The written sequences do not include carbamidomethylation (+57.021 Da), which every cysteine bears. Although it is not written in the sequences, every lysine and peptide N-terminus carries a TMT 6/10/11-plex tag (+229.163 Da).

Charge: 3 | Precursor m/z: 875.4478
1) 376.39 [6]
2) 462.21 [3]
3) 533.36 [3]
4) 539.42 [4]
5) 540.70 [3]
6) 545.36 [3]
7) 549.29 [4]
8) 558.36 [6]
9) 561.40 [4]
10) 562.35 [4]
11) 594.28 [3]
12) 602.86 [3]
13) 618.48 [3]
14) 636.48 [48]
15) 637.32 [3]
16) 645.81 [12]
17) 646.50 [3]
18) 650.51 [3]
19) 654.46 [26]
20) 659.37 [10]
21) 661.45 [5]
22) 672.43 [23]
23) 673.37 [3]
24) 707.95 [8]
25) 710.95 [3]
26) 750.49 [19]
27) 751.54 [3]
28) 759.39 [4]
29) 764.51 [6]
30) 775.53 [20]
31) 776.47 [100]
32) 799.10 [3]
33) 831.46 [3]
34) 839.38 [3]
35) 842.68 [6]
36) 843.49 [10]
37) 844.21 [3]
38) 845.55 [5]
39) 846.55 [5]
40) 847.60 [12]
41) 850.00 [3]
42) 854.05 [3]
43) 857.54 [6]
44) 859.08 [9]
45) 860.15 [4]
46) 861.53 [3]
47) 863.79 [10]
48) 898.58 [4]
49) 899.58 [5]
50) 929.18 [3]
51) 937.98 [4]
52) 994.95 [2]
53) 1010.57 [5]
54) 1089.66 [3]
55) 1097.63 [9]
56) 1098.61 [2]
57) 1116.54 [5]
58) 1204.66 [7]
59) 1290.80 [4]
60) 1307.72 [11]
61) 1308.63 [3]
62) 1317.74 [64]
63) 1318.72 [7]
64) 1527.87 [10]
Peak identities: {"376.39": "y1 +K", "539.42": "y2 +Y", "636.48": "y3 +P", "750.49": "y4 +N", "1010.57": "y6 +ME", "1097.63": "y7 +S", "1307.72": "y9 +PI", "710.95": "y10^2 +L", "672.43": "b4", "1089.66": "b8", "1204.66": "b9 +D", "602.86": "b9^2", "1317.74": "b10 +L", "659.37": "b10^2", "707.95": "b11^2 +P", "1527.87": "b12 +I", "764.51": "b12^2", "937.98": "b15^2 +SME", "618.48": "y3-18", "861.53": "y5-18", "650.51": "b10-18^2", "799.10": "b13-18^2", "645.81": "y9-17^2 or y9-18^2", "654.46": "y9^2 or b4-18", "637.32": "y3 13C", "673.37": "b4 13C", "751.54": "y4 13C", "1098.61": "y7 13C", "1308.63": "y9 13C", "1318.72": "b10 13C"}
Proposed peptides:
1. SQQVSSNEDLPISMENPYK - 99%
PTMs: only the fixed ones | Molecular formula: C107[13C]8H184N26[15N]2O39S | Mass error: +0.4 ppm | Share of listed intensity explained: 54% | Backbone bonds with an ion: 11 of 18 | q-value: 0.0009 | Source protein: Small ribosomal subunit protein bS18m (MRPS18C, Q9Y3D5) | Protein's organism: Homo sapiens | Observed mass: 2623.322 Da | Peptide ends: one end was not made by the enzyme

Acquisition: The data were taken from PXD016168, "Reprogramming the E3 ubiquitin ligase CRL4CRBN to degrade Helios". Taxon: Homo sapiens. The sample: run type: fraction series; strain: Jurkat; material: cells; health: T-cell acute lymphoblastic leukemia cell line; time: 4 hours; tmt channels: vehicle (DMSO) x3, ALV1 1 µM, ALV2 1 µM; fraction: 21. For digestion, trypsin was used. Instrument: Orbitrap Fusion Lumos; fragmentation: CID. Fragment tolerance: 0.5 m/z.